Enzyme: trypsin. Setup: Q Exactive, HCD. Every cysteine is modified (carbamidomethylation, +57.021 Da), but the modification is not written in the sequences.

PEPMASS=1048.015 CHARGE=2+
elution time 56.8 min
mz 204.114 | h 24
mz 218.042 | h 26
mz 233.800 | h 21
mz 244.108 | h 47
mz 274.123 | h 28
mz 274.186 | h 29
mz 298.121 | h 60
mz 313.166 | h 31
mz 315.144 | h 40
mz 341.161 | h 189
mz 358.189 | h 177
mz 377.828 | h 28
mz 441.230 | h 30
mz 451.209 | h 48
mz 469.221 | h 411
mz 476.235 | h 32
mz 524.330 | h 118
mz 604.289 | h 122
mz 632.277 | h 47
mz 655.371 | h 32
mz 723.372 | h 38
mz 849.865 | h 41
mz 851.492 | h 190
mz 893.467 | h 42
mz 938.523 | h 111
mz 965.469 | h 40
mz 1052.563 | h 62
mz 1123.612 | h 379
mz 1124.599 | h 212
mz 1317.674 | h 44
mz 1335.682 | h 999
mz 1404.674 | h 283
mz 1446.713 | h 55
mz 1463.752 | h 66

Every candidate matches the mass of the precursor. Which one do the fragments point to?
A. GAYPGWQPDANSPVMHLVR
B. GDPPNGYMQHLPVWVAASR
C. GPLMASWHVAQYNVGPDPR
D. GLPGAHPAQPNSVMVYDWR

Option A: GAYPGWQPDANSPVMHLVR.

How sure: high, 99%
What each peak is: 1335.682 is y12 | 469.221 is internal PGWQ | 1123.612 is y10 | 851.492 is y7 | 341.161 is internal PGW | 604.289 is a6 | 524.330 is y4 | 938.523 is y8 | 1463.752 is y13 | 1052.563 is y9 | 1446.713 is y13-NH3 | 244.108 is internal GW | 632.277 is b6 | 1317.674 is y12-H2O | 315.144 is internal WQ | 723.372 is y13-H2O++ | 655.371 is y5 | 274.186 is y2 | 274.123 is b3-H2O